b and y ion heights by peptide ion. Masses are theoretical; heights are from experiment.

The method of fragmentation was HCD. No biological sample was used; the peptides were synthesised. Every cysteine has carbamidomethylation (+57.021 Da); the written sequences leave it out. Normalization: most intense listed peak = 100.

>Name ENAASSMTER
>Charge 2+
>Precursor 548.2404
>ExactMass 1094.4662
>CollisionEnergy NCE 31
#m/z,intensidad,asignación
175.119,7,y1
244.093,18,b2
304.162,3,y2
315.130,12,b3
355.661,1,y6²⁺
386.167,2,b4
405.209,12,y3
473.199,1,b5
536.250,13,y4
623.282,41,y5
710.314,100,y6
781.351,48,y7
852.388,36,y8
966.431,1,y9

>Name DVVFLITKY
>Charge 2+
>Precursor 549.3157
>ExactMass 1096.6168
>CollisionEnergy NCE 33
#m/z,intensidad,asignación
182.081,16,y1
215.103,100,b2
310.176,30,y2
314.171,39,b3
319.200,1,y5²⁺
392.734,1,y6²⁺
411.224,34,y3
442.268,1,y7²⁺
461.239,12,b4
524.308,18,y4
574.324,7,b5
637.392,21,y5
687.408,1,b6
784.460,25,y6
788.455,1,b7
883.529,18,y7

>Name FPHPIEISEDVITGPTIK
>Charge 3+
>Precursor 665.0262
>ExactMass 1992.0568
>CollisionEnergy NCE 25
#m/z,intensidad,asignación
147.113,4,y1
245.128,1,b2
260.197,1,y2
361.187,1,b6²⁺
365.229,10,y7²⁺
382.187,4,b3
414.763,1,y8²⁺
458.297,11,y4
515.319,55,y5
525.766,2,b9²⁺
583.280,50,b10²⁺
592.324,2,b5
616.366,100,y6
632.814,21,b11²⁺
689.356,5,b12²⁺
721.367,11,b6
729.451,86,y7
739.880,6,b13²⁺
806.446,2,y15²⁺
828.519,10,y8
834.451,17,b7
943.546,15,y9
1050.526,6,b9
1072.589,3,y10
1165.552,43,b10
1264.621,32,b11
1377.705,1,b12

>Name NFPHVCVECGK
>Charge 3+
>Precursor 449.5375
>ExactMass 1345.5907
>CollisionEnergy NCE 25
#m/z,intensidad,asignación
262.119,5,b2
364.165,9,y3
493.208,15,y4
494.721,20,y8²⁺
543.247,100,y9²⁺
592.276,12,y5
752.307,12,y6
851.375,14,y7